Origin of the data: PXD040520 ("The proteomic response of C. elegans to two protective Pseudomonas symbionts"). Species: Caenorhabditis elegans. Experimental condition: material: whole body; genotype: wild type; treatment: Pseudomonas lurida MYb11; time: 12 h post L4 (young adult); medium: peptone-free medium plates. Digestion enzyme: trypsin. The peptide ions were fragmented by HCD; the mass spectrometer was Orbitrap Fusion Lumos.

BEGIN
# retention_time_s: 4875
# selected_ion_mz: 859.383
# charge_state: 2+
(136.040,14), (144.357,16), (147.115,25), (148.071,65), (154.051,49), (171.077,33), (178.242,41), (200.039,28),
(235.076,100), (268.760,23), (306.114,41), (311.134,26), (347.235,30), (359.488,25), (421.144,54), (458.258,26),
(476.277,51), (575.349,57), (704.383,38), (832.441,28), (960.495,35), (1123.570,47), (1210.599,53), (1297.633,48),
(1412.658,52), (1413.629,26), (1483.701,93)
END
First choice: SM[Oxidation]ADSSYQQEVESIK [99%]
Mods: oxidation on M2
Theoretical neutral mass: 1716.7512 Da
Explained intensity: 72%
Cleavages seen: 12 of 14
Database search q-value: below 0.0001
Neutral mass: 1716.751 Da
Order not fixed by the main ion series: S1-M2, S13-I14
Matched peaks: 235.076 -> b2, 1483.701 -> y13, 575.349 -> y5, 421.144 -> b4, 1210.599 -> y10, 1412.658 -> y12, 476.277 -> y4, 1297.633 -> y11, 1123.570 -> y9, 306.114 -> b3, 704.383 -> y6, 960.495 -> y8, 171.077 -> b2-CH4SO, 347.235 -> y3, 832.441 -> y7, 458.258 -> y4-H2O, 147.115 -> y1